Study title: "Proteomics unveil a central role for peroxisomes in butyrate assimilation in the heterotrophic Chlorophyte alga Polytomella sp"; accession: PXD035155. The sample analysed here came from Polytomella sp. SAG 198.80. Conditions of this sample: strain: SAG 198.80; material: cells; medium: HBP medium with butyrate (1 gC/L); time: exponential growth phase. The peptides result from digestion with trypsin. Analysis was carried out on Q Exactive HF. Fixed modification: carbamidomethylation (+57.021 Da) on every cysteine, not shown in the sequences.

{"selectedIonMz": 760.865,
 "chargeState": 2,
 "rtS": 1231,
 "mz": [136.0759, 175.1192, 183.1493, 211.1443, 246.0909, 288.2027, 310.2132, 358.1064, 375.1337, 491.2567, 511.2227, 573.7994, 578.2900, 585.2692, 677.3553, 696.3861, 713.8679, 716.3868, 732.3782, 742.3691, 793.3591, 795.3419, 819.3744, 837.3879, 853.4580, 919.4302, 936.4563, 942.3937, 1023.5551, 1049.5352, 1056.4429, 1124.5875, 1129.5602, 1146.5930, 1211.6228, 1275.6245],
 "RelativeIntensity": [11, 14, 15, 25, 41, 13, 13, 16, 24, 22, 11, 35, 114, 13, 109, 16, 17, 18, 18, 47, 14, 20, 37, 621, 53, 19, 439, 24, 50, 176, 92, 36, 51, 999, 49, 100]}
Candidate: MNEPLVCVSTTNR
Chance of being right: 99%
PTMs: only the fixed ones; Calculated mass: 1519.7123 Da; Share of listed intensity explained: 85%; Backbone bonds with an ion: 9 of 12; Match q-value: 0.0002; Neutral mass: 1519.715 Da; Order not fixed by the main ion series: M1-N2, T10-N12
Peak annotations: 1146.5930 y10 | 837.3879 y7 | 936.4563 y8 | 1049.5352 y9 | 578.2900 y5 | 677.3553 y6 | 1275.6245 y11 | 1129.5602 y10-NH3 | 246.0909 b2 | 819.3744 y7-H2O | 573.7994 y10++ | 211.1443 internal PL | 375.1337 b3 | 491.2567 y4 | 919.4302 y8-NH3 | 358.1064 b3-NH3 | 183.1493 internal PL-CO | 175.1192 y1 | 585.2692 b5 | 310.2132 internal PLV